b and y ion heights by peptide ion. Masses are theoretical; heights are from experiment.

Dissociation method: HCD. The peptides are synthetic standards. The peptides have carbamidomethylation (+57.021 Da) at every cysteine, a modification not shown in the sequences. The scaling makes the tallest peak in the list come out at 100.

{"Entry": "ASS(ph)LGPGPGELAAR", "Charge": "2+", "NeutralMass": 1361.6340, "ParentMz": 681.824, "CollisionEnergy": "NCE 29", "msms": [[159.076, 3.0, "b2"], [175.119, 4.0, "y1"], [246.156, 4.0, "y2"], [317.193, 6.0, "y3"], [326.075, 8.0, "b3"], [357.201, 7.0, "y7++"], [385.711, 2.0, "y8++"], [430.277, 8.0, "y4"], [434.238, 100.0, "y9++"], [462.749, 34.0, "y10++"], [496.180, 3.0, "b5"], [519.291, 7.0, "y11++"], [559.320, 4.0, "y5"], [616.341, 4.0, "y6"], [713.394, 33.0, "y7"], [770.416, 13.0, "y8"], [867.468, 99.0, "y9"], [924.490, 85.0, "y10"], [1037.574, 10.0, "y11"], [1117.493, 1.0, "b12"], [1204.572, 1.0, "y12"]]}

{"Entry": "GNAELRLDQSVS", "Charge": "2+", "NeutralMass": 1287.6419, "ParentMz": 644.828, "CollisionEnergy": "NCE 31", "msms": [[106.050, 6.0, "y1"], [172.072, 54.0, "b2"], [205.118, 27.0, "y2"], [243.109, 28.0, "b3"], [292.150, 6.0, "y3"], [372.151, 12.0, "b4"], [420.209, 4.0, "y4"], [435.227, 4.0, "b8++"], [485.235, 2.0, "b5"], [499.257, 11.0, "b9++"], [542.773, 33.0, "b10++"], [592.307, 4.0, "b11++"], [616.318, 5.0, "y11++"], [641.337, 24.0, "b6"], [754.421, 14.0, "b7"], [804.421, 14.0, "y7"], [869.448, 48.0, "b8"], [917.505, 16.0, "y8"], [997.506, 41.0, "b9"], [1046.548, 15.0, "y9"], [1084.538, 100.0, "b10"], [1117.585, 14.0, "y10"], [1183.607, 6.0, "b11"]]}

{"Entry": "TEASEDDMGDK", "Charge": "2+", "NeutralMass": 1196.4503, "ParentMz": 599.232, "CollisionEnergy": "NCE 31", "msms": [[147.113, 4.0, "y1"], [231.098, 65.0, "b2"], [262.140, 2.0, "y2"], [302.135, 9.0, "b3"], [319.161, 13.0, "y3"], [448.669, 1.0, "y8++"], [450.202, 15.0, "y4"], [565.229, 11.0, "y5"], [680.256, 16.0, "y6"], [809.298, 14.0, "y7"], [896.330, 44.0, "y8"], [967.367, 100.0, "y9"], [1096.410, 4.0, "y10"]]}

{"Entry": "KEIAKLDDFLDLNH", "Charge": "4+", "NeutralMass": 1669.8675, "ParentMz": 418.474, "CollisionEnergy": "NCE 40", "msms": [[156.077, 100.0, "y1"], [258.145, 3.0, "b2"], [270.120, 18.0, "y2"], [371.229, 6.0, "b3"], [383.204, 7.0, "y3"], [399.740, 5.0, "b7++"], [442.266, 6.0, "b4"], [457.253, 5.0, "b8++"], [498.231, 19.0, "y4"], [570.361, 4.0, "b5"], [611.315, 1.0, "y5"], [798.472, 5.0, "b7"], [913.499, 2.0, "b8"]]}

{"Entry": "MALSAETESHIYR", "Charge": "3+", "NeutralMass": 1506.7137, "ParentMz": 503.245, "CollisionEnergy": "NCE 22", "msms": [[203.085, 31.0, "b2"], [316.169, 8.0, "b3"], [338.182, 4.0, "y2"], [403.201, 2.0, "b4"], [451.266, 1.0, "y3"], [453.227, 4.0, "y7++"], [517.749, 8.0, "y8++"], [553.267, 20.0, "y9++"], [596.783, 71.0, "y10++"], [653.325, 100.0, "y11++"], [675.357, 3.0, "y5"], [688.844, 54.0, "y12++"], [804.400, 2.0, "y6"], [905.448, 3.0, "y7"], [1034.490, 1.0, "y8"], [1105.527, 1.0, "y9"], [1192.559, 1.0, "y10"]]}

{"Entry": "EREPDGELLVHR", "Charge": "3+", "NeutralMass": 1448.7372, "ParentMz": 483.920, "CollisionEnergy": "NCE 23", "msms": [[156.593, 2.0, "y2++"], [175.119, 15.0, "y1"], [206.127, 12.0, "y3++"], [262.669, 31.0, "y4++"], [312.178, 37.0, "y2"], [319.211, 42.0, "y5++"], [383.732, 2.0, "y6++"], [407.172, 24.0, "b7++"], [411.246, 100.0, "y3"], [412.243, 36.0, "y7++"], [415.194, 3.0, "b3"], [463.714, 33.0, "b8++"], [518.283, 3.0, "y9++"], [520.256, 15.0, "b9++"], [524.330, 90.0, "y4"], [569.791, 4.0, "b10++"], [627.273, 21.0, "b5"], [637.414, 34.0, "y5"], [638.320, 7.0, "b11++"], [684.295, 13.0, "b6"], [813.337, 99.0, "b7"], [926.421, 60.0, "b8"], [1039.505, 10.0, "b9"]]}

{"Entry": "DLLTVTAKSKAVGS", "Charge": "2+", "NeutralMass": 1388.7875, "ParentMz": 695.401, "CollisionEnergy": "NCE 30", "msms": [[106.050, 2.0, "y1"], [163.071, 6.0, "y2"], [229.118, 100.0, "b2"], [262.140, 8.0, "y3"], [333.177, 6.0, "y4"], [342.202, 51.0, "b3"], [424.745, 5.0, "y9++"], [443.250, 44.0, "b4"], [461.272, 7.0, "y5"], [474.280, 13.0, "y10++"], [524.803, 42.0, "y11++"], [542.318, 7.0, "b5"], [548.304, 16.0, "y6"], [564.835, 13.0, "b11++"], [581.346, 49.0, "y12++"], [614.369, 13.0, "b12++"], [637.888, 7.0, "y13++"], [642.880, 6.0, "b13++"], [643.366, 12.0, "b6"], [676.399, 25.0, "y7"], [714.403, 4.0, "b7"], [747.436, 29.0, "y8"], [842.498, 7.0, "b8"], [848.484, 75.0, "y9"], [929.530, 6.0, "b9"], [947.552, 38.0, "y10"], [1048.600, 46.0, "y11"], [1057.625, 5.0, "b10"], [1128.662, 11.0, "b11"], [1161.684, 6.0, "y12"]]}

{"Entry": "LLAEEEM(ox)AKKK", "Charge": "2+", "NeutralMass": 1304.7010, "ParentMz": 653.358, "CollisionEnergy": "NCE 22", "msms": [[147.113, 28.0, "y1"], [227.175, 40.0, "b2"], [275.208, 28.0, "y2"], [298.213, 14.0, "b3"], [403.303, 5.0, "y3"], [427.255, 9.0, "b4"], [474.340, 4.0, "y4"], [504.755, 13.0, "y8++"], [540.274, 100.0, "y9++"], [556.298, 10.0, "b5"], [580.305, 24.0, "b10++"], [596.816, 35.0, "y10++"], [685.340, 6.0, "b6"], [832.376, 5.0, "b7"], [879.460, 20.0, "y7"], [903.413, 7.0, "b8"], [1031.508, 21.0, "b9"], [1079.540, 47.0, "y9"], [1159.603, 27.0, "b10"], [1192.624, 4.0, "y10"]]}

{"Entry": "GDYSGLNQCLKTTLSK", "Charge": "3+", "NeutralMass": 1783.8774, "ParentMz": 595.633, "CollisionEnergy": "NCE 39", "msms": [[147.113, 53.0, "y1"], [173.056, 21.0, "b2"], [234.145, 100.0, "y2"], [336.119, 11.0, "b3"], [347.229, 22.0, "y3"], [423.151, 5.0, "b4"], [448.277, 25.0, "y4"], [475.771, 7.0, "y8++"], [539.800, 7.0, "y9++"], [549.324, 51.0, "y5"], [596.821, 21.0, "y10++"], [653.363, 8.0, "y11++"], [669.311, 2.0, "b12++"], [677.419, 30.0, "y6"], [681.874, 12.0, "y12++"], [725.390, 12.0, "y13++"], [790.503, 21.0, "y7"], [950.534, 35.0, "y8"], [1078.593, 10.0, "y9"], [1192.635, 10.0, "y10"]]}

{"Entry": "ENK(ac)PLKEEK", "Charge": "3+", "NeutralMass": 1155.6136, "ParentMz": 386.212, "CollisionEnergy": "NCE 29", "msms": [[147.113, 100.0, "y1"], [267.150, 14.0, "y4++"], [276.155, 27.0, "y2"], [323.692, 11.0, "y5++"], [372.219, 78.0, "y6++"], [405.198, 24.0, "y3"], [457.271, 29.0, "y7++"], [514.293, 10.0, "y8++"], [533.293, 34.0, "y4"], [646.377, 30.0, "y5"], [743.430, 34.0, "y6"]]}

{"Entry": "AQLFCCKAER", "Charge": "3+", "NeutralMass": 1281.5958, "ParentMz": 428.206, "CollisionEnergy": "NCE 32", "msms": [[175.119, 32.0, "y1"], [200.103, 53.0, "b2"], [252.150, 1.0, "y4++"], [304.162, 13.0, "y2"], [313.187, 3.0, "b3"], [332.166, 12.0, "y5++"], [375.199, 51.0, "y3"], [412.181, 95.0, "y6++"], [485.715, 100.0, "y7++"], [503.294, 38.0, "y4"], [542.257, 37.0, "y8++"], [663.324, 74.0, "y5"], [823.355, 89.0, "y6"], [970.423, 21.0, "y7"]]}

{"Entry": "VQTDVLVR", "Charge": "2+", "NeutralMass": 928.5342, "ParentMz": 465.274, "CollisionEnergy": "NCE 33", "msms": [[175.119, 13.0, "y1"], [228.134, 19.0, "b2"], [274.187, 12.0, "y2"], [387.271, 20.0, "y3"], [415.740, 17.0, "y7++"], [486.340, 32.0, "y4"], [601.367, 21.0, "y5"], [702.414, 100.0, "y6"], [830.473, 13.0, "y7"]]}

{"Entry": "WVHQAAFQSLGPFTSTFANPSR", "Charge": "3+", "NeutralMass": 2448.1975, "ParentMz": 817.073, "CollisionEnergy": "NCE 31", "msms": [[175.119, 32.0, "y1"], [346.180, 9.0, "y6++"], [359.204, 51.0, "y3"], [423.214, 16.0, "b3"], [473.247, 36.0, "y4"], [484.741, 12.0, "b8++"], [528.257, 7.0, "b9++"], [544.284, 54.0, "y5"], [551.273, 15.0, "b4"], [612.804, 43.0, "y11++"], [622.310, 12.0, "b5"], [691.352, 84.0, "y6"], [693.347, 49.0, "b6"], [792.400, 60.0, "y7"], [840.415, 29.0, "b7"], [879.432, 100.0, "y8"], [968.474, 32.0, "b8"], [980.480, 99.0, "y9"], [1055.506, 37.0, "b9"], [1127.548, 48.0, "y10"], [1168.590, 28.0, "b10"], [1224.601, 79.0, "y11"], [1225.611, 78.0, "b11"], [1281.622, 86.0, "y12"]]}